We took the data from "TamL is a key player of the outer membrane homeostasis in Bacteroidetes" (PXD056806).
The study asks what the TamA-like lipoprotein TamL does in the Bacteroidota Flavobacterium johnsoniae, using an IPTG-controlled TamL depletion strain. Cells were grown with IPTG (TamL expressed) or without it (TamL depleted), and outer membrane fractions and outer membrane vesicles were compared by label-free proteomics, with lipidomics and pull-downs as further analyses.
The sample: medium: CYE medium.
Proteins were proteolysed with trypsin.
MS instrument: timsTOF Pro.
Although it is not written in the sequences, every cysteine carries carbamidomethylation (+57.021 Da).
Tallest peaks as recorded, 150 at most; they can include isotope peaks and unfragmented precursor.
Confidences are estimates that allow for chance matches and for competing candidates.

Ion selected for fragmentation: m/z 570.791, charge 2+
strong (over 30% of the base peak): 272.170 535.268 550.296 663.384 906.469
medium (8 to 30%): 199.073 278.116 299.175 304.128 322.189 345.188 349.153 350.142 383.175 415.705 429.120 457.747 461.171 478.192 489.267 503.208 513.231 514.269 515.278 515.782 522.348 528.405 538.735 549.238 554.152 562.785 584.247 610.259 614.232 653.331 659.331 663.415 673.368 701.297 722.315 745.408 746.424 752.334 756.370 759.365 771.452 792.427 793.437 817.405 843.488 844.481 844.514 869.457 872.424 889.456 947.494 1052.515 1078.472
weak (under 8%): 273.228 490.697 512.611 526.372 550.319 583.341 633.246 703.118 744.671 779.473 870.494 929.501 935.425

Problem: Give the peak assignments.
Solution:
- 906.469: y(7)
- 550.296: y(4)
- 663.384: y(5)
- 535.268: y(8)++
- 792.427: y(6)
- 322.189: y(2)
- 793.437: y(6) 13C
- 889.456: y(7)-NH3
- 478.192: b(4)
- 461.171: b(4)-NH3
- 349.153: b(3)
- 1052.515: y(8)-NH3

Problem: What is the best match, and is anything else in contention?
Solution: AYNEIEVFR - 99%

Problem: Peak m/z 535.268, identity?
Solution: The peak at m/z 535.268 comes from y(8)++, that is, the last 8 residues (YNEIEVFR), charge 2+.

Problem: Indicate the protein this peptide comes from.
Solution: AsmA protein (SAMN05444388_101386, A0A1M5GF48), residues 755 to 763; it is shared, with other genes numbering 1.

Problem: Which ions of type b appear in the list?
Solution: b3 and b4.